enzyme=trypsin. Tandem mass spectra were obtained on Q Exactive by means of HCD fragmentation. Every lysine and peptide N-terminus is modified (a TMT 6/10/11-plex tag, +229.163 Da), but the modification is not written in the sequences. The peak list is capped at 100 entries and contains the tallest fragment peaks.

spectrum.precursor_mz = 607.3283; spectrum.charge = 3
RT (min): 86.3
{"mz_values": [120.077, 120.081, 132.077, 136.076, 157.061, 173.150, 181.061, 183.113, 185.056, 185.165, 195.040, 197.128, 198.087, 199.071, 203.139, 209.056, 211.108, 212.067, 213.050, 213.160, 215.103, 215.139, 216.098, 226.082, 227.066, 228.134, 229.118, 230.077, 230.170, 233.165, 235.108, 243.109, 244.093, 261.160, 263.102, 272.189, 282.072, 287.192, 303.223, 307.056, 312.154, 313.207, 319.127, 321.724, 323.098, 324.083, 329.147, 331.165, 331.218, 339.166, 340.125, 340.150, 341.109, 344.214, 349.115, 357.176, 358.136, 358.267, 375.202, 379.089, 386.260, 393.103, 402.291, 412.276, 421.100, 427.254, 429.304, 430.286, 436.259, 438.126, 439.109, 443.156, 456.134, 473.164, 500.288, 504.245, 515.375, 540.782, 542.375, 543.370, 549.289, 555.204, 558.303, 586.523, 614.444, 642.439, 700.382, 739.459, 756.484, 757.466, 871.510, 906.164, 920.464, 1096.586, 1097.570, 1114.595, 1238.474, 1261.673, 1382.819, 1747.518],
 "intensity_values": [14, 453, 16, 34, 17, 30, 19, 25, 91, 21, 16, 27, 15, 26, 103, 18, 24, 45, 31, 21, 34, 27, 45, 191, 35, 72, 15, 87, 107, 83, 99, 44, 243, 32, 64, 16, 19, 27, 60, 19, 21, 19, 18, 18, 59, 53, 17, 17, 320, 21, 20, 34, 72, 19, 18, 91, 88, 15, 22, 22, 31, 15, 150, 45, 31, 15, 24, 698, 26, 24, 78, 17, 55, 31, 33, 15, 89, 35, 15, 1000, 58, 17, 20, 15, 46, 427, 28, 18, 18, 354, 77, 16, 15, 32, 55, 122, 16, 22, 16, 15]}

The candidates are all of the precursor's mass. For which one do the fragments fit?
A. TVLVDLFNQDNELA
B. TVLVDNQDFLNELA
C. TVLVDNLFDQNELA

The answer is TVLVDNQDFLNELA, option B. A count of matched b and y ions gives 6 for A, 9 for B and 7 for C.

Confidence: firm
Marked peaks: 120.081 Imm-F | 185.165 internal VL-CO | 203.139 y2 | 213.160 internal VL | 215.103 internal VD | 216.098 internal QD-CO | 228.134 internal LN | 230.077 internal DN | 230.170 tag ion | 233.165 internal FL-CO | 235.108 internal DF-CO | 243.109 internal NQ | 244.093 internal QD | 261.160 internal FL | 263.102 internal DF | 303.223 a1 | 329.147 internal VDN | 331.218 b1 | 339.166 internal LNE-H2O | 357.176 internal LNE | 358.136 internal DNQ | 375.202 internal FLN | 402.291 a2 | 412.276 b2-H2O | 427.254 internal VLVD | 430.286 b2 | 473.164 internal DNQD | 504.245 internal QDFL | 515.375 a3 | 543.370 b3 | 614.444 a4 | 642.439 b4 | 739.459 b5-H2O | 757.466 b5 | 871.510 b6 | 1096.586 b8-H2O | 1097.570 b8-NH3 | 1114.595 b8 | 1261.673 b9